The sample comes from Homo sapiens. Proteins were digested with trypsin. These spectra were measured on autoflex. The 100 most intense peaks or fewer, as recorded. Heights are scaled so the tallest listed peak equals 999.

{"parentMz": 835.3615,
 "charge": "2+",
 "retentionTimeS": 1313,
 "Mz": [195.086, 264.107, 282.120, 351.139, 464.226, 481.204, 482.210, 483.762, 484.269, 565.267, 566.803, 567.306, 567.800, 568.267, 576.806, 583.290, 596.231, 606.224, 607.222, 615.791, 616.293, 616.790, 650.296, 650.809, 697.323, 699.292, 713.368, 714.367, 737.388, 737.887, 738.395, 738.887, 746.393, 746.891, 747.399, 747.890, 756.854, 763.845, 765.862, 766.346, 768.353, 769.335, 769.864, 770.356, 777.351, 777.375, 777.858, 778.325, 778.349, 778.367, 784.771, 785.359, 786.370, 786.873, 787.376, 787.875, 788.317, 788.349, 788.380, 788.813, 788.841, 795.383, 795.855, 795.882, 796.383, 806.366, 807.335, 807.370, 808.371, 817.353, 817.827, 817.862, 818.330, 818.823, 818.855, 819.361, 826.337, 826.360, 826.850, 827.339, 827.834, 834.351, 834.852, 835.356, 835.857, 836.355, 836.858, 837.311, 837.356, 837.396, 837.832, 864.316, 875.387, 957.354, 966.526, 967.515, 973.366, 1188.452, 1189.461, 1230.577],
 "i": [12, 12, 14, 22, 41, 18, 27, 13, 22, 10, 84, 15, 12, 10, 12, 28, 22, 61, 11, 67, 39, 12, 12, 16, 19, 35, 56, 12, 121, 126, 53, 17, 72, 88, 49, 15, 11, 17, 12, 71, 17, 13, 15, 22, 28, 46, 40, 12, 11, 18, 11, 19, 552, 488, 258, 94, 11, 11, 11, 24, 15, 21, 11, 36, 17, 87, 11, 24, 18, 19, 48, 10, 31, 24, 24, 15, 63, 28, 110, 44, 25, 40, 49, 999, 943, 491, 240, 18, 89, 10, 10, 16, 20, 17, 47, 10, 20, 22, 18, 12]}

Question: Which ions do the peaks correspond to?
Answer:
481.204	y4
596.231	y5 +D
806.366	y7 +PL
973.366	y8 +S(ph)
1188.452	y10 +TN
195.086	b2 +GH
282.120	b3 +S
583.290	b6 +SLT
697.323	b7 +N
864.316	b8 +S(ph)
788.349	y7-H2O
875.387	y8-H3PO4
264.107	b3-H2O
351.139	b4-H2O
464.226	b5-H2O
565.267	b6-H2O
766.346	b8-H3PO4
826.337	precursor-H2O²⁺
807.370	y7 M+1
808.371	y7 M+2
1189.461	y10 M+1

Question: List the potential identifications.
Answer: GHSSLTNS(ph)PLDSSC(cam)K
Confidence: 0.90

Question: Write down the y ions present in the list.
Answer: y4, y5, y7, y8 and y10.

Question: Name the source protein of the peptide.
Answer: Nuclear receptor coactivator 3 (NCOA3, Q9Y6Q9), residues 633 to 647.